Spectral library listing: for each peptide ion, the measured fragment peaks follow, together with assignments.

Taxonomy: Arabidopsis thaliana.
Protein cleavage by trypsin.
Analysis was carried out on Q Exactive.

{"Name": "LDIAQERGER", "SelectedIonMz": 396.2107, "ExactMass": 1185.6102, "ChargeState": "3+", "masses": [84.045, 84.081, 86.097, 101.071, 110.072, 112.087, 120.081, 127.087, 128.071, 129.102, 147.113, 157.134, 175.119, 183.113, 185.129, 187.108, 200.102, 201.124, 210.026, 212.021, 221.961, 229.118, 239.972, 259.146, 266.959, 278.024, 296.034, 323.668, 340.024, 361.183, 370.180, 370.674, 378.691, 379.184, 387.695, 414.702, 423.215, 470.755, 471.244, 479.757, 485.244, 500.256, 512.245, 517.283, 528.266, 528.758, 537.271, 538.768, 589.300, 629.302, 644.305, 660.374, 666.972, 689.318, 740.333, 757.359, 784.383, 802.400, 828.397, 829.389, 845.424, 871.423, 899.414, 917.420], "heights": [1, 3, 100, 2, 1, 4, 5, 2, 8, 3, 1, 6, 16, 10, 2, 2, 2, 28, 3, 2, 11, 13, 9, 6, 3, 10, 5, 2, 2, 3, 1, 1, 1, 3, 5, 2, 38, 2, 1, 79, 1, 1, 2, 2, 6, 6, 83, 2, 2, 5, 2, 1, 1, 1, 3, 5, 2, 2, 10, 3, 1, 1, 3, 2], "label": ["imm(E-H2O)", "", "imm(L/I)", "imm(Q)", "", "imm(R-NH3)", "", "", "", "", "", "IA-CO internal", "y1", "", "IA internal", "", "AQ internal", "a2", "", "", "", "b2", "", "y4++", "", "", "", "y5++", "", "y3", "", "", "y6-H2O++", "y6-NH3++", "y6++", "y7-NH3++", "y7++", "y8-H2O++", "y8-NH3++", "y8++", "AQER internal", "y4-NH3", "", "y4", "y9-H2O++", "y9-NH3++", "y9++", "", "", "y5-NH3", "", "", "", "", "", "y6-NH3", "", "", "y7-NH3", "", "y7", "", "", ""]}
Confidence in the match: 99%

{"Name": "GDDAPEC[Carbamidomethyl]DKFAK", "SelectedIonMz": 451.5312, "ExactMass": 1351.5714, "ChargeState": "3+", "masses": [101.071, 110.072, 120.081, 127.050, 129.066, 129.102, 130.086, 136.076, 141.102, 145.061, 147.113, 159.077, 173.056, 175.119, 185.056, 187.071, 196.145, 197.129, 199.108, 200.140, 203.063, 210.025, 214.155, 216.098, 218.150, 221.069, 225.123, 227.103, 228.135, 231.061, 270.072, 274.187, 288.083, 295.105, 313.113, 322.171, 352.161, 365.218, 387.134, 405.228, 410.686, 440.206, 442.743, 479.727, 488.732, 493.311, 497.737, 502.158, 533.279, 608.341, 622.265, 630.255, 644.323, 661.346, 673.424, 674.424, 759.310, 768.371, 777.324, 848.363, 879.398, 897.414, 994.465, 995.455], "heights": [24, 4, 8, 77, 7, 34, 12, 5, 5, 29, 22, 21, 45, 13, 7, 7, 12, 18, 21, 14, 5, 10, 10, 4, 12, 4, 5, 14, 4, 13, 7, 7, 28, 5, 8, 6, 5, 7, 5, 9, 4, 6, 37, 6, 9, 8, 100, 7, 17, 5, 4, 7, 7, 28, 4, 6, 6, 25, 4, 7, 5, 24, 15, 4], "label": ["", "", "imm(F)", "", "", "y1-H2O", "y1-NH3", "", "", "a2", "y1", "DA-CO internal", "b2", "", "", "DA internal", "", "", "PE-CO internal", "y2-H2O", "", "", "", "", "y2", "", "", "PE internal", "", "DD internal", "b3-H2O", "", "b3", "", "", "", "", "y3", "PEC[Carbamidomethyl] internal", "", "", "y7-H2O++", "", "", "y8-H2O++", "y4", "y8++", "PEC[Carbamidomethyl]D internal", "", "y5", "", "PEC[Carbamidomethyl]DK internal", "", "", "", "", "", "y6", "PEC[Carbamidomethyl]DKF internal", "", "y7-H2O", "y7", "y8", ""]}
Confidence in the match: 99%

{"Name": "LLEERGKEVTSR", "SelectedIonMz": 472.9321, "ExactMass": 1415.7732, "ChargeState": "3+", "masses": [97.777, 101.071, 102.055, 107.049, 110.072, 112.087, 114.206, 115.051, 120.081, 129.102, 130.087, 133.043, 136.076, 143.015, 147.113, 173.129, 175.119, 178.054, 183.113, 184.071, 186.124, 187.144, 199.181, 201.125, 202.082, 207.113, 212.040, 215.140, 223.110, 227.176, 244.166, 363.199, 435.236, 435.571, 442.208, 462.266, 467.265, 522.287, 522.781, 531.289, 572.195, 578.291, 578.784, 585.300, 586.807, 587.301, 588.292, 591.308, 595.810, 600.308, 643.838, 652.351, 713.394, 719.392, 1124.714, 1179.168], "heights": [3, 2, 4, 3, 6, 5, 2, 5, 5, 21, 4, 4, 24, 2, 6, 3, 9, 2, 2, 2, 3, 6, 28, 2, 2, 3, 2, 2, 4, 6, 2, 7, 4, 4, 3, 6, 3, 2, 2, 19, 2, 3, 3, 3, 9, 12, 3, 5, 100, 3, 4, 65, 3, 2, 2, 2], "label": ["", "", "imm(E)", "", "", "imm(R-NH3)", "", "", "", "", "", "", "", "", "", "VT-CO internal", "y1", "", "VT-H2O internal", "", "GK internal", "", "a2", "VT internal", "", "", "", "", "", "b2", "", "y3", "y11+++", "y11+++ iso1", "", "y4", "", "y9-H2O++", "y9-NH3++", "y9++", "", "", "", "", "y10-H2O++", "y10-NH3++", "", "y5", "y10++", "", "y11-NH3++", "y11++", "", "", "", ""]}
Confidence in the match: 99%

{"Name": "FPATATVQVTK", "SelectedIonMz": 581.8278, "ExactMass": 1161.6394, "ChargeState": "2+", "masses": [84.045, 84.081, 85.011, 85.102, 86.097, 92.017, 101.072, 110.072, 120.081, 129.102, 130.086, 136.076, 139.087, 141.102, 145.097, 146.063, 147.113, 160.043, 169.097, 173.092, 175.119, 176.020, 178.053, 197.012, 201.123, 210.025, 215.024, 217.133, 225.008, 225.101, 226.119, 228.135, 238.071, 243.018, 245.128, 248.160, 260.040, 270.145, 286.177, 316.164, 326.518, 329.182, 341.181, 347.229, 351.148, 401.220, 415.243, 417.214, 455.136, 466.995, 468.700, 475.289, 499.286, 508.293, 574.359, 675.400, 746.442, 847.488, 848.480, 900.509, 918.524, 937.505, 1015.576, 1070.041], "heights": [12, 36, 18, 12, 60, 25, 11, 16, 100, 64, 16, 21, 10, 37, 12, 15, 43, 22, 53, 10, 17, 18, 72, 41, 11, 50, 21, 64, 36, 9, 11, 16, 10, 46, 55, 24, 13, 11, 11, 20, 11, 10, 12, 13, 27, 11, 11, 11, 10, 11, 10, 16, 63, 100, 13, 36, 54, 78, 14, 13, 95, 14, 17, 12], "label": ["imm(Q-NH3)", "imm(K-NH3)", "", "", "", "", "imm(Q)", "", "imm(F)", "y1-H2O", "y1-NH3", "", "", "PA-CO internal", "AT-CO internal", "", "y1", "", "PA internal", "AT internal", "", "", "", "", "TV internal", "", "", "a2", "", "", "", "VQ internal", "", "", "b2", "y2", "", "PAT internal", "", "b3", "", "TVQ internal", "PATA internal", "y3", "", "", "y8-H2O++", "b4", "", "", "", "y4", "y10-H2O++", "y10++", "y5", "y6", "y7", "y8", "", "y9-H2O", "y9", "", "y10", ""]}
Confidence in the match: 99%